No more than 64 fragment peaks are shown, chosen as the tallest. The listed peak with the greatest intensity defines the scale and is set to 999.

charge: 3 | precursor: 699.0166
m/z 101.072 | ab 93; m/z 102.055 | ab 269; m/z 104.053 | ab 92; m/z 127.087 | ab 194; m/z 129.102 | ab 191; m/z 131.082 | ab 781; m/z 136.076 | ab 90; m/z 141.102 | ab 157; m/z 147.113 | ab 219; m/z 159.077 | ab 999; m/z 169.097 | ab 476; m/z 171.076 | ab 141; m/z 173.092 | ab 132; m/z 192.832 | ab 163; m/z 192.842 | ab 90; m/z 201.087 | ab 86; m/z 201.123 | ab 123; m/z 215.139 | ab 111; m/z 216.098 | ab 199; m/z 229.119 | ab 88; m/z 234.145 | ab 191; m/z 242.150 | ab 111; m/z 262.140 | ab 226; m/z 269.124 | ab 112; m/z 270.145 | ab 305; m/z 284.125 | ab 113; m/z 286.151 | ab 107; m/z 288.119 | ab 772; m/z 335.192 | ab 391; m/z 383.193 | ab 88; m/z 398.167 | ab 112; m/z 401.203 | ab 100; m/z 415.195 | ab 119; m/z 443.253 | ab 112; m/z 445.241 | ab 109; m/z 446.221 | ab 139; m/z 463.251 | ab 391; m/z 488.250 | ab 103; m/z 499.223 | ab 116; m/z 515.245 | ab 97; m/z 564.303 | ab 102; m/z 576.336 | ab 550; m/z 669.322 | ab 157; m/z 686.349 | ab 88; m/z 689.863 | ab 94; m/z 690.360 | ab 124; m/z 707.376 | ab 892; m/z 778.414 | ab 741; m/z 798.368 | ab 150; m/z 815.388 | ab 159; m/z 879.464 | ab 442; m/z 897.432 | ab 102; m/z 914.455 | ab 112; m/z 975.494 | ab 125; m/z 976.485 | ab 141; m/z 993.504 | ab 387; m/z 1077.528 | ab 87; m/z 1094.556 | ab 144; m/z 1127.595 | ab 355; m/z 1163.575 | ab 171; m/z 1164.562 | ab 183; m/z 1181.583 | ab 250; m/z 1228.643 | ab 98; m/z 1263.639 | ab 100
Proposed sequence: SAELNK(carb)EVSTNTAMIQTSK [0.99]
Molecular formula: C85H147N25O34S
Theoretical neutral mass: 2094.0263 Da
Explained intensity: 76%
Bond coverage: 17 of 18
From protein: Keratin, type I cytoskeletal 13 (KRT13, P13646)
Residues: 300-318
Protein's organism: Homo sapiens
Precursor neutral mass: 2094.028 Da
Residues the ladder does not order: S1-A2
Explained peaks: 101.072 is Q immonium, 102.055 is E immonium, 104.053 is M immonium, 129.102 is y_1-H2O, 131.082 is a_2, 147.113 is y_1, 159.077 is b_2, 173.092 is int TA, 201.087 is int AE, 201.123 is int EV-CO, 216.098 is int TN, 229.119 is int EV, 234.145 is y_2, 242.150 is int IQ, 286.151 is int NK(carb), 288.119 is b_3, 335.192 is y_3, 383.193 is b_4-H2O, 401.203 is b_4, 415.195 is int NK(carb)E, 445.241 is y_4-H2O, 446.221 is y_4-NH3, 463.251 is y_4, 488.250 is y_9-H2O²⁺, 515.245 is b_5, 576.336 is y_5, 669.322 is b_6-NH3, 686.349 is b_6, 707.376 is y_6, 778.414 is y_7, 798.368 is b_7-NH3, 815.388 is b_7, 879.464 is y_8, 897.432 is b_8-NH3, 914.455 is b_8, 975.494 is y_9-H2O, 976.485 is y_9-NH3, 993.504 is y_9, 1077.528 is y_10-NH3, 1094.556 is y_10, 1163.575 is y_11-H2O, 1164.562 is y_11-NH3, 1181.583 is y_11

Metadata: Source species: Homo sapiens. The sample: material: saliva; clinical group: healthy; fraction: 1. Proteolysis was carried out with trypsin. Fragmentation was carried out by HCD.